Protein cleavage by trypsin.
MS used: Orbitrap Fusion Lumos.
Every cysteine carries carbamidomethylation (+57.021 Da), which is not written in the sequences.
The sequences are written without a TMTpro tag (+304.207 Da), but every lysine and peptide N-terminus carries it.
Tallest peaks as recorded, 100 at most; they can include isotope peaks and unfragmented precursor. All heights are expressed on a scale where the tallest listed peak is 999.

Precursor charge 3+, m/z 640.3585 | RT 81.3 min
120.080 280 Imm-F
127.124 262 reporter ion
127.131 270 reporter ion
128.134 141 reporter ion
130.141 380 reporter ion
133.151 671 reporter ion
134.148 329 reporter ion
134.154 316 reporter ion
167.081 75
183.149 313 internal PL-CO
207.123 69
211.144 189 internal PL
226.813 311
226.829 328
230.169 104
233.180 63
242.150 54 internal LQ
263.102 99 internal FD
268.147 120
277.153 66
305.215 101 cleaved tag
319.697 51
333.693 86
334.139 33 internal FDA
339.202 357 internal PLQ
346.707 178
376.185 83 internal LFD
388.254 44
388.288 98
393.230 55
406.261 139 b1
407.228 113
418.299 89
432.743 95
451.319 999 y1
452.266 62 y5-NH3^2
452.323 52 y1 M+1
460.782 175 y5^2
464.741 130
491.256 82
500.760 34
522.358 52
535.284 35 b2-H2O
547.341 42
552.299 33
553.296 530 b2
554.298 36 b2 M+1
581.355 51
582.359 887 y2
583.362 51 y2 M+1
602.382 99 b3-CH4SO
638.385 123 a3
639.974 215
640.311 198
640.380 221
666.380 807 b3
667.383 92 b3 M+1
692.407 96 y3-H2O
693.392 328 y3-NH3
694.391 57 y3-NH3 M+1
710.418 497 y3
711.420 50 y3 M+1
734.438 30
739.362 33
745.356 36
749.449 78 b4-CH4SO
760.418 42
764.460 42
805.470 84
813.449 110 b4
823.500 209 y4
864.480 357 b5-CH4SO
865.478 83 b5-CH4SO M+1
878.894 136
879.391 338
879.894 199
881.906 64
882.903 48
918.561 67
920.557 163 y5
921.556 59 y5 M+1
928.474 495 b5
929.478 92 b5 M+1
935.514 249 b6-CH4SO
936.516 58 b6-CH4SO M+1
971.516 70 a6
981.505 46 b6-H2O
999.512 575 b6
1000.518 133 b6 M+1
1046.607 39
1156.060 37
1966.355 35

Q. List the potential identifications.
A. TM(+15.99)LFDAPLQMK (almost certain)

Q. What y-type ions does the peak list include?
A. y1, y2, y3, y4 and y5.

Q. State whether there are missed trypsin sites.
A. The peptide contains none.